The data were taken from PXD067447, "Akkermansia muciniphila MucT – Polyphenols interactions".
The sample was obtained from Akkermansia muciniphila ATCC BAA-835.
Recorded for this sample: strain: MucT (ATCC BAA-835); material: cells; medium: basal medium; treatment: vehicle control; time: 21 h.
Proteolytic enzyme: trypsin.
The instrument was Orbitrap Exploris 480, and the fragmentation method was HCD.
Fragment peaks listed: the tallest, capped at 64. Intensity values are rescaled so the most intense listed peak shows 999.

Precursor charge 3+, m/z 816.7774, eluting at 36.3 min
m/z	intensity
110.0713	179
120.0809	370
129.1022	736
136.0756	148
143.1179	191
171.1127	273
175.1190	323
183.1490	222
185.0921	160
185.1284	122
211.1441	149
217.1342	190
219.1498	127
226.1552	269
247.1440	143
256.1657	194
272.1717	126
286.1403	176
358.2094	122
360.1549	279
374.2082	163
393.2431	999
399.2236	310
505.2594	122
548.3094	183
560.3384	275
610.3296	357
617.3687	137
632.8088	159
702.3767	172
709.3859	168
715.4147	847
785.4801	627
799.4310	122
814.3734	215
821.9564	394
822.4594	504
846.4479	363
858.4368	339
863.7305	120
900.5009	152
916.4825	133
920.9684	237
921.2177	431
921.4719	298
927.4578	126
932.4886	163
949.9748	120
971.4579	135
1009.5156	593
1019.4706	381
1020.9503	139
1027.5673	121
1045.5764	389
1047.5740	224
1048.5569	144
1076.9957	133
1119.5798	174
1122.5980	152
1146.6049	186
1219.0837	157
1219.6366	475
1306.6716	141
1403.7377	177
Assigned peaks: y1+ +R (175.1190), y6+ (715.4147), y6++ (358.2094), y7+ +M (846.4479), y8+ +Y (1009.5156), y8++ (505.2594), y9+ +I (1122.5980), y10+ +P (1219.6366), y10++ (610.3296), y11+ +S (1306.6716), y12+ +P (1403.7377), y12++ (702.3767), y16++ (916.4825), b2+ +FV (247.1440), b5+ +LKE (617.3687), b8+ +PMS (932.4886), b9+ +L (1045.5764), b9-H2O+ (1027.5673), b15-H2O++ (858.4368), a2+ (219.1498), internal-PIY (374.2082), immonium F (120.0809), immonium Y (136.0756)
Ranking: {"FVLKEPMSLPSPIYMPIDSKR": "99%"}
PTMs: none; Monoisotopic mass: 2447.2957 Da; Share of listed intensity explained: 37%; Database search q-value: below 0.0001; Protein: Uncharacterized protein (Amuc_0174, B2ULX4); Taxon: Akkermansia muciniphila; Residues the ladder does not order: F1-V2, L3-E5, P6-S8, P16-K20